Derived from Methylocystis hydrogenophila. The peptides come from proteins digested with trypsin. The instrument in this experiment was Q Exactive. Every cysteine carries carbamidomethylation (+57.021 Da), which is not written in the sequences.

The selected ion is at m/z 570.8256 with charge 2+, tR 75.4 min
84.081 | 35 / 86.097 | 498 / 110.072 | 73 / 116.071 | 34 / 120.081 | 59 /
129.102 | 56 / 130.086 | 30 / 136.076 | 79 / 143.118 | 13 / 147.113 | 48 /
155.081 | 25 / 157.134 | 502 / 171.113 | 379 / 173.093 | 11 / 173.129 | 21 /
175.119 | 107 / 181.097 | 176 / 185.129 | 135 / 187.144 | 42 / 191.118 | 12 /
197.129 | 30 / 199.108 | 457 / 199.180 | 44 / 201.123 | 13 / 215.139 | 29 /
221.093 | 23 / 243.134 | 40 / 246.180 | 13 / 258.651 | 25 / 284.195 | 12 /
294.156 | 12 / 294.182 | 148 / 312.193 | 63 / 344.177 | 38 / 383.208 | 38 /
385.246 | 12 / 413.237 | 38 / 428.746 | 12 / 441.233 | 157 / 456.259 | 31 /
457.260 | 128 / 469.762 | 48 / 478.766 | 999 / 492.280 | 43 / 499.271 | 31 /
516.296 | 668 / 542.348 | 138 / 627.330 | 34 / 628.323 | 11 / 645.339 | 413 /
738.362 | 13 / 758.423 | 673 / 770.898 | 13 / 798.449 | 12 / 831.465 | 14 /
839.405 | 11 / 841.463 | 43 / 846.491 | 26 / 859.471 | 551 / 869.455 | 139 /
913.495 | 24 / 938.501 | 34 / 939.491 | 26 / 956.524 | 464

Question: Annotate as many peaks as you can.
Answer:
immonium L/I 86.097
a(2) 157.134
int. PT-CO 171.113
y(1) 175.119
int. PT-H2O 181.097
b(2) 185.129
int. TI-CO 187.144
int. TI-H2O 197.129
int. PT 199.108
int. TI 215.139
int. IE 243.134
int. IPT-H2O 294.182
int. IPT 312.193
int. PTIE 441.233
y(8)-H2O^2+ 469.762
y(8)^2+ 478.766
y(4)-NH3 499.271
y(4) 516.296
y(5)-H2O 627.330
y(5) 645.339
y(6) 758.423
y(7)-H2O 841.463
y(7) 859.471
y(8)-NH3 939.491
y(8) 956.524

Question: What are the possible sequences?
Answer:
1. AIPTIEPMLR | 99%

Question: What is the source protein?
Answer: Methionine synthase (metH, A0ABX6EIT0, Methylocystis rosea), residues 338 to 347.

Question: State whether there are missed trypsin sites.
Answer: Missed sites: 0.